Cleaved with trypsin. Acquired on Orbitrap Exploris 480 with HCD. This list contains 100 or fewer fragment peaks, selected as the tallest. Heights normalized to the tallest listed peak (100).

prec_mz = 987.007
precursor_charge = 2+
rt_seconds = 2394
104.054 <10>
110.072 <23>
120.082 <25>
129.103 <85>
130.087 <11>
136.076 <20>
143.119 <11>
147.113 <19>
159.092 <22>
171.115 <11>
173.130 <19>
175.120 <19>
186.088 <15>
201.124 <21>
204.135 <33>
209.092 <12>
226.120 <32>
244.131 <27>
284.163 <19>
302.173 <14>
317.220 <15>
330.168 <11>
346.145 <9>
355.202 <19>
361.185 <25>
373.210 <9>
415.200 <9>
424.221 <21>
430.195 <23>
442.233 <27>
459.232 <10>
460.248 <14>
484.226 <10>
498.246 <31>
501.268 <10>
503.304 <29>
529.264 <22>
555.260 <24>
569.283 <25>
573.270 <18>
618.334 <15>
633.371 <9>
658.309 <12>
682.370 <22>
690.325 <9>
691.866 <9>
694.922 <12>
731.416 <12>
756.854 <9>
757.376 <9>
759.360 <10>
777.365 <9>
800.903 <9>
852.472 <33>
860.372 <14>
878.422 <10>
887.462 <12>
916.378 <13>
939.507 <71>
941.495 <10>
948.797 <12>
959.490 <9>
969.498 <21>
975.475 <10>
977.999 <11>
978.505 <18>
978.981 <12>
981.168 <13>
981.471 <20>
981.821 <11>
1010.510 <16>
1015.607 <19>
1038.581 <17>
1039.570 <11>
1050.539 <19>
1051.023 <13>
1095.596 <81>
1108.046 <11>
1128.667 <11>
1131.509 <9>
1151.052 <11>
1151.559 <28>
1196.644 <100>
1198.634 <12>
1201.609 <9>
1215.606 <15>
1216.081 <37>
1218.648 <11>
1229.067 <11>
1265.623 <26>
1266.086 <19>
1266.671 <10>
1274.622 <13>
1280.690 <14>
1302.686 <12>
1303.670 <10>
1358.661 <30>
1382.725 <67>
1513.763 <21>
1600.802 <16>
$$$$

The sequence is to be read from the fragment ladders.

Charge 2+ and m/z 987.007 put the neutral mass of the precursor at 1971.999 Da.

y series, C-terminal residue first, counted from water plus a proton (19.018):
y1 175.120: +156.102 = R
y(n) 361.185: +186.065 = a gap that may be W, or A + D, or E + G (this step gives no order)
y(n) 498.246: +137.061 = H
y(n) 569.283: +71.037 = A
y(n) 682.370: +113.087 = L/I
y(n) 852.472: +170.102 = a gap that may be A + V, or G + L/I (this step gives no order)
y(n) 939.507: +87.035 = S
y(n) 1038.581: +99.074 = V
y(n) 1095.596: +57.015 = G
y(n) 1196.644: +101.048 = T
y(n) 1382.725: +186.081 = W
y(n) 1513.763: +131.038 = M
y(n) 1600.802: +87.039 = S
Delta (MH+ - last y): 372.20 = a stretch that the mass alone does not identify

b series read N-terminus first; origin at a proton (1.007):
b2 201.124: +200.117 = a gap that may be L/I + S, or T + V (this step gives no order)
b3 302.173: +101.049 = T
b4 373.210: +71.037 = A
b5 460.248: +87.038 = S
b7 777.365: +317.117 = a gap that may be M + W (this step gives no order)
b8 878.422: +101.057 = T

Putting the steps together: (200.117 Da)TASMWTGVS(170.102 Da)LAH(186.065 Da)R. This is not a full sequence. I and L are not distinguished.

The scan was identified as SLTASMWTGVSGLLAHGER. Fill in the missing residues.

200.117: SL, 200.116 by calculation
170.102: GL, 170.106 by calculation
186.065: GE, 186.064 by calculation
Calculated mass 1971.984 Da; observed 1971.999 Da.

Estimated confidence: near certain, 99%
Fragment assignments:
- 175.12: y(1)
- 361.19: y(3)
- 498.25: y(4)
- 569.28: y(5)
- 682.37: y(6)
- 852.47: y(8)
- 939.51: y(9)
- 1038.58: y(10)
- 1095.60: y(11)
- 1196.64: y(12)
- 1382.73: y(13)
- 691.87: y(13)(2+)
- 1513.76: y(14)
- 1600.80: y(15)
- 800.90: y(15)(2+)
- 201.12: b(2)
- 302.17: b(3)
- 373.21: b(4)
- 460.25: b(5)
- 777.37: b(7)
- 878.42: b(8)
- 284.16: b(3)-H2O
- 355.20: b(4)-H2O
- 442.23: b(5)-H2O
- 573.27: b(6)-H2O
- 759.36: b(7)-H2O
- 173.13: a(2)
- 978.00: parent-H2O(2+)
- 143.12: GL-CO internal
- 171.12: GL internal
- 226.12: GVS-H2O internal
- 244.13: GVS internal
- 104.05: imm M
- 110.07: imm H
- 159.09: imm W
- 978.51: parent-H2O(2+) iso1